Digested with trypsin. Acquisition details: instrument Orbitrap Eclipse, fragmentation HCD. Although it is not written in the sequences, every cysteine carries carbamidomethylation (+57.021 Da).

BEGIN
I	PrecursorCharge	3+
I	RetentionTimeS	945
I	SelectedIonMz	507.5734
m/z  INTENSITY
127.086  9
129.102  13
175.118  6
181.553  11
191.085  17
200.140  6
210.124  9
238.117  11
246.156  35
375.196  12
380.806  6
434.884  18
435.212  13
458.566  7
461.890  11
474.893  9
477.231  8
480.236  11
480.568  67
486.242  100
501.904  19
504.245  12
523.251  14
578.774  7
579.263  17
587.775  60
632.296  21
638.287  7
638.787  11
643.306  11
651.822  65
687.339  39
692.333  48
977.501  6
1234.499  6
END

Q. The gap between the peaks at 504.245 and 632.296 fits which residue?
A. A gap of 128.051 fits glutamine (Q), residue mass 128.059.

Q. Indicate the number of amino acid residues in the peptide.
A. It contains 12 residues.

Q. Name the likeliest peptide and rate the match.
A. M[Oxidation]AKERQEQEEAR
Est. probability: 99%

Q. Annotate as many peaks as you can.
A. 175.118 = y1+; 246.156 = y2+; 375.196 = y3+; 504.245 = y4+; 632.296 = y5+; 523.251 = y8++; 587.775 = y9++; 651.822 = y10++; 434.884 = y10+++; 687.339 = y11++; 458.566 = y11+++; 638.287 = b10++; 578.774 = y9-H2O++; 579.263 = y9-NH3++; 643.306 = y10-NH3++; 191.085 = a2+; 486.242 = prec-CH4SO+++; 501.904 = prec-NH3+++; 200.140 = internal AK; 638.787 = b10++ isotope